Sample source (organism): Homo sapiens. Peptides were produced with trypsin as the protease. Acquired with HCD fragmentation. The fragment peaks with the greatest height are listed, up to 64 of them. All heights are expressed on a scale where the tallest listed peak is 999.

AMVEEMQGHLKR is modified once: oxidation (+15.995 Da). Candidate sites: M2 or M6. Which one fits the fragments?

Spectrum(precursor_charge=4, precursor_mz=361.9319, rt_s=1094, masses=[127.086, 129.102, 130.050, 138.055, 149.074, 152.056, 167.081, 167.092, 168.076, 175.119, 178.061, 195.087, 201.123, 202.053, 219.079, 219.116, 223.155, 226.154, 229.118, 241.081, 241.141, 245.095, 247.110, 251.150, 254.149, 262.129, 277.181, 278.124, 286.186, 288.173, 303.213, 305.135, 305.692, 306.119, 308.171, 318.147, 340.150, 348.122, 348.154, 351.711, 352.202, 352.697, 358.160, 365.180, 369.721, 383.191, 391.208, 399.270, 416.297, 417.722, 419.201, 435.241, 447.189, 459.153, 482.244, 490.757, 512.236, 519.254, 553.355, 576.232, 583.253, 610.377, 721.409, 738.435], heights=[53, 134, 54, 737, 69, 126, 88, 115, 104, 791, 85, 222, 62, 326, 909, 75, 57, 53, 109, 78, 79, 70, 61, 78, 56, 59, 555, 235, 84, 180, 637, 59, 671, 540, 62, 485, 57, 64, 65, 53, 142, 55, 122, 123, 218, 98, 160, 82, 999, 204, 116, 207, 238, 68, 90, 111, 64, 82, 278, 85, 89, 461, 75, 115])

For b2+ at 219.079, b3+ at 318.147 and b4+ at 447.189, M2 gives a match and placement on M6 gives none. The modification sits at M2, so the peptide is AM[+15.9949]VEEMQGHLKR.

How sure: 99%
Marked peaks:
167.092 → int. GH-CO
175.119 → y1+
195.087 → int. GH
201.123 → int. VE-CO
219.079 → b2+
219.116 → int. M[+15.9949]V-CO
223.155 → int. HL-CO
229.118 → int. VE
247.110 → int. M[+15.9949]V
251.150 → int. HL
254.149 → b3-CH4SO+
277.181 → y4++
286.186 → y2-NH3+
303.213 → y2+
305.692 → y5++
308.171 → int. GHL
318.147 → b3+
340.150 → int. VEE-H2O
358.160 → int. VEE
369.721 → y6++
383.191 → b4-CH4SO+
399.270 → y3-NH3+
416.297 → y3+
435.241 → y7++
447.189 → b4+
490.757 → y8-H2O++
512.236 → b5-CH4SO+
553.355 → y4+
576.232 → b5+
610.377 → y5+
721.409 → y6-NH3+
738.435 → y6+